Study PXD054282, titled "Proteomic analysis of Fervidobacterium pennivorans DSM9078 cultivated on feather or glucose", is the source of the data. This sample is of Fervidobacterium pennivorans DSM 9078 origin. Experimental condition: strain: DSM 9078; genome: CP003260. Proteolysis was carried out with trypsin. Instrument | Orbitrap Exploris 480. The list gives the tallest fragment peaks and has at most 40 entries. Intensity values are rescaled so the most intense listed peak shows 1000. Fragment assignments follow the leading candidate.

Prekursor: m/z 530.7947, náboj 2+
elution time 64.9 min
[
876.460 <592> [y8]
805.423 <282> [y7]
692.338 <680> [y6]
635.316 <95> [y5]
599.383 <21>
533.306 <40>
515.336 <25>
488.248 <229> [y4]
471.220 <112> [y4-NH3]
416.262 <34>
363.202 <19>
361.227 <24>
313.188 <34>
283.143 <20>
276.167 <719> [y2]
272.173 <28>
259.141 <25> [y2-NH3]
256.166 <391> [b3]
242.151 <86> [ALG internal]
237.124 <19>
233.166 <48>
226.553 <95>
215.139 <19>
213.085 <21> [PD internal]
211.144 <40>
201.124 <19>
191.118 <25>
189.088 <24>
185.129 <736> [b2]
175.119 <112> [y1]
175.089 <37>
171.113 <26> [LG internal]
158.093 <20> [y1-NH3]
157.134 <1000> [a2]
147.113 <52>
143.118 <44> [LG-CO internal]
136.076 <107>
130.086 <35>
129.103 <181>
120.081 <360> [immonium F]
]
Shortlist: {"AIALGFPDTR": "99%"}
PTMs: none
Error: +3.3 ppm
Backbone bonds with an ion: 7 of 9
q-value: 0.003
Protein: ABC-type dipeptide/oligopeptide/nickel transport system, permease component (Ferpe_1839, H9UEE7)
Taxon: Fervidobacterium pennivorans
Precursor neutral mass: 1059.575 Da
Order not shown by the fragments: A1-I2, P7-D8